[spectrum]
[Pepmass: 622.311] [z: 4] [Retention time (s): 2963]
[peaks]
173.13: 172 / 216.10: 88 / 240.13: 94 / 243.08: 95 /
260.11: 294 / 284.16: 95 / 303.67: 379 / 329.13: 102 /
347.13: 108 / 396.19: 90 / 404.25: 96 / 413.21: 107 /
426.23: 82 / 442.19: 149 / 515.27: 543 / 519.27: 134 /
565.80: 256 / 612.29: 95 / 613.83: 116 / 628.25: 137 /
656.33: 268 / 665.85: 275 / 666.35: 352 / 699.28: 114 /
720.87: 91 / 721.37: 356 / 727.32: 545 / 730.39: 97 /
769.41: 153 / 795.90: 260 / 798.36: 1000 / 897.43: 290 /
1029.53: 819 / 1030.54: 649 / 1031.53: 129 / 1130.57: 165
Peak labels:
  404.25 y3 +KEK
  519.27 y4 +D
  656.33 y5 +H
  769.41 y6 +L
  1029.53 y8 +PY
  515.27 y8 2+
  1130.57 y9 +T
  565.80 y9 2+
  665.85 y11 2+ +SL
  284.16 b3 +VPS
  426.23 b5 +AA
  612.29 b7 +DA
  727.32 b8 +D
  798.36 b9 +A
  897.43 b10 +V
  720.87 y12-H2O 2+
  721.37 y12-NH3 2+
  216.10 int(QS)
  260.11 int(MQ)
  329.13 int(MQS-H2O)
  347.13 int(MQS)
  442.19 int(PSAAD)
  666.35 y11 2+ 13C
Leading candidate: VPSAADADAVMQSLTPYLHDKEK
Match confidence: 99%
Modified residues: none
Chemical formula: C108H172N28O37S
Matched intensity: 72%
Bonds covered: 13 of 22
Order not fixed by the main ion series: V1-S3, D6-A7, M11-Q12, S13-L14, P16-Y17, K21-K23

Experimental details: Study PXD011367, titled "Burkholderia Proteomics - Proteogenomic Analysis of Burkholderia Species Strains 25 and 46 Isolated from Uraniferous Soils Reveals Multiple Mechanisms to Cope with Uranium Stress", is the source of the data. The sample is from Burkholderia sp. H5.7(2011). Experimental condition: strain: SRS-46; genome: SAMN08567954; material: cells; treatment: uranyl nitrate; dose: 1000 µM uranium; time: 1 day; medium: 4 M medium with 0.04% yeast extract. Protease for the digest: trypsin. Spectrometer: Q Exactive.